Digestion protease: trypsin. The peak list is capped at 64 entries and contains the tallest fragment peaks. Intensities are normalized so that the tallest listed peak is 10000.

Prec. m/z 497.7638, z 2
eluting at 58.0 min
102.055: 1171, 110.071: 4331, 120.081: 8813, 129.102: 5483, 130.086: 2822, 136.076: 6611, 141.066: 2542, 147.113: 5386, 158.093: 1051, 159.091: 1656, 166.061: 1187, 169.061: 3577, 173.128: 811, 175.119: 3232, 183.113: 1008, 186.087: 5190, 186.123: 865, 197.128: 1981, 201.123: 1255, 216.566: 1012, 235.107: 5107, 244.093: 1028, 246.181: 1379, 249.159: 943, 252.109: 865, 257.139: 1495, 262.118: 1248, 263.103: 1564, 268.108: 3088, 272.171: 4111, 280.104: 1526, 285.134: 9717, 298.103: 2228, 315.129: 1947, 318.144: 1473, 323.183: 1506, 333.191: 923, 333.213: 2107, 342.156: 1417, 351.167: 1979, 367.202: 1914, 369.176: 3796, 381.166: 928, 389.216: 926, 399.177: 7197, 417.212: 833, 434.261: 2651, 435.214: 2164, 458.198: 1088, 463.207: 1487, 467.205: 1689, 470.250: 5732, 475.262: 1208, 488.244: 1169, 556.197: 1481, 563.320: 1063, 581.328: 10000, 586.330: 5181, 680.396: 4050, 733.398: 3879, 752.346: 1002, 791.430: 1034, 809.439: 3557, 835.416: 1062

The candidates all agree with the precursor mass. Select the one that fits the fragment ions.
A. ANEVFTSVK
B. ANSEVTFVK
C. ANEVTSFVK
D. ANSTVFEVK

Answer: A (ANEVFTSVK). Match counts for b and y ions: 9 for A, 4 for B, 7 for C and 4 for D.

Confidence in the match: high
Explained peaks: 147.113 -> y1, 246.181 -> y2, 333.213 -> y3, 434.261 -> y4, 581.328 -> y5, 680.396 -> y6, 809.439 -> y7, 186.087 -> b2, 315.129 -> b3, 129.102 -> y1-H2O, 130.086 -> y1-NH3, 563.320 -> y5-H2O, 791.430 -> y7-H2O, 169.061 -> b2-NH3, 298.103 -> b3-NH3, 158.093 -> a2, 102.055 -> imm(E), 120.081 -> imm(F)